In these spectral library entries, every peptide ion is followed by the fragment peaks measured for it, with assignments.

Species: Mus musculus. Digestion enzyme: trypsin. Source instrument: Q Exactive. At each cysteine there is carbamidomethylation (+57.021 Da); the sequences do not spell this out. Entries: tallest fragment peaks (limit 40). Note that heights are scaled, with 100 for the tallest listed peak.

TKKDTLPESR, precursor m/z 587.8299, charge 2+
84.0456=7.6 = imm E-H2O
84.0821=24.4 = imm K-NH3
110.0726=2.9
129.1034=100.0
136.0772=3.0
143.1190=22.3
171.1139=10.5
175.1201=11.7 = y1
185.1299=4.1
212.1403=6.6 = b2-H2O
227.1043=2.8 = internal-PE
230.1516=18.6 = b2
237.1248=8.7
244.1301=4.7 = internal-KD
254.1518=3.0
262.1530=23.8 = y2
272.1617=4.4
371.2067=3.7
374.2553=3.3
452.7376=5.0
464.7469=2.7 = y8-NH3 2+
471.2225=7.0 = y4-NH3
473.2578=21.1 = y8 2+
488.2496=20.0 = y4
503.2626=10.4
511.3134=7.3
537.3050=4.2 = y9 2+
578.8265=5.5 = p-H2O 2+
579.3179=5.1 = p-NH3 2+
601.3357=8.7 = y5
640.3597=4.7
687.4081=3.9 = b6
702.3826=26.1 = y6
741.4023=12.7
799.3967=2.8 = y7-H2O
817.4103=35.3 = y7
904.4747=4.7
913.4966=2.6 = b8
945.5055=33.8 = y8
1005.5176=8.0
Conf.: 0.99

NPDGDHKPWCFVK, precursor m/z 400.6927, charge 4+
115.0873=12.9
120.0820=79.4 = imm F
125.0719=14.4
129.1034=100.0 = y1-H2O
130.0664=49.5
130.0873=65.9 = y1-NH3
133.0441=15.1 = imm C(cam)
136.0769=15.9
147.1140=69.0 = y1
159.0929=32.5 = imm W
170.0615=46.2
175.1203=64.2
199.1821=12.0
219.1506=12.4
246.1829=22.0 = y2
256.1466=15.1
266.1635=13.2
280.1141=15.8
284.1407=18.1
293.0790=22.5
308.1079=11.5
350.4138=20.5
367.8629=12.7 = y8 3+
387.6784=14.9
391.1955=30.2
392.1793=30.3
392.4302=32.4
393.2516=16.5 = y3
396.2033=11.8
418.7139=17.9 = y6 2+
444.1719=20.4 = internal-PWC
451.7601=13.0
452.2191=58.2
461.5512=11.6
465.1268=16.4
466.8835=40.6
509.2758=39.8
553.2963=19.2
739.3667=13.5 = y5
836.4149=44.3 = y6
Conf.: 0.99